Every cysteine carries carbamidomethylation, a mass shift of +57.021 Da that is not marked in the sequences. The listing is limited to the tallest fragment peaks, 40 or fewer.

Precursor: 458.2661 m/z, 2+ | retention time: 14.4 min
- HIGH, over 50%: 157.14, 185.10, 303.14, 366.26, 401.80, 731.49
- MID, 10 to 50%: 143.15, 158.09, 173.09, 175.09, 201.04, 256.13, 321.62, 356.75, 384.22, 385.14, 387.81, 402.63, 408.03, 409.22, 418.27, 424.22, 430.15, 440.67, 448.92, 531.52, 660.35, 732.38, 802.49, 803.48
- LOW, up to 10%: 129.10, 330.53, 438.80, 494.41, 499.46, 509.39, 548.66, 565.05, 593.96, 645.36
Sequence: IAAELDKR
ID confidence: 99%
Error: -1.0 ppm | Share of listed intensity explained: 67% | Cleavages seen: 7 of 7 | Neutral mass: 914.518 Da
Fragment matches: 157.14 -> a2, 175.09 -> y1, 185.10 -> b2, 256.13 -> b3, 303.14 -> y2, 366.26 -> y6^2, 385.14 -> b4, 401.80 -> y7^2, 418.27 -> y3, 660.35 -> y5, 731.49 -> y6, 732.38 -> y6 iso1, 802.49 -> y7, 803.48 -> y7 iso1

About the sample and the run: The biological material was derived from Methylorubrum extorquens PA1. Conditions of this sample: strain: PA1; material: bacterial cells. Digested with trypsin. Precursors were fragmented using HCD; instrument: Orbitrap Fusion. Fragment m/z values are accurate only to about 0.5.